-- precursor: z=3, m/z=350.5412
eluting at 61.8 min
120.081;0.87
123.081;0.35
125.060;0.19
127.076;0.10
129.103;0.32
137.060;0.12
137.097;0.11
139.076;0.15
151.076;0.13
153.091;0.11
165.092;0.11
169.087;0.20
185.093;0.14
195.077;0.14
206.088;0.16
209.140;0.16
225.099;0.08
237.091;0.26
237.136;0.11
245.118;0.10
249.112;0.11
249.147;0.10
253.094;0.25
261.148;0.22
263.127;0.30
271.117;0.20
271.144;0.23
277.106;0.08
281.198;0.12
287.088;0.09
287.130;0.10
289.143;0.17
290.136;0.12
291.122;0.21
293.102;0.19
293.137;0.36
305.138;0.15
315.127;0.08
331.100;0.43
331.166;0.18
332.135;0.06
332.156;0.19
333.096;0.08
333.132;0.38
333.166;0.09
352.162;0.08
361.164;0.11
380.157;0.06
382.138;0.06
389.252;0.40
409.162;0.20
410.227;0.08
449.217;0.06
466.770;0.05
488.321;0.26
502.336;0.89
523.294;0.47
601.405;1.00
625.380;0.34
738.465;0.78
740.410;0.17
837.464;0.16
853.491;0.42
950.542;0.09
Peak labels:
352.16 internal DHV
389.25 y3
449.22 b4
466.77 y8-18^2
502.34 y4
601.41 y5
738.47 y6
853.49 y7
950.54 y8
ID: VPDHVITRL (confident)
Calculated monoisotopic mass: 1048.6029 Da
Error: -1.1 ppm
Intensity explained: 27%
Backbone bonds with an ion: 6 of 8
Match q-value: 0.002
Protein match: Adenylate kinase 4, mitochondrial (AK4, P27144)
Protein positions: 64-72
Neutral mass: 1048.602 Da

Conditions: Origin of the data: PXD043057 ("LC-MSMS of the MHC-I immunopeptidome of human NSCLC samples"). The material is from Homo sapiens. Recorded for this sample: material: lung tumor tissue; clinical group: non-small cell lung carcinoma; extract: MHC class I immunoprecipitation (W6/32), eluted peptides. Data were acquired on peptides that had not been treated with a protease. The instrument was orbitrap.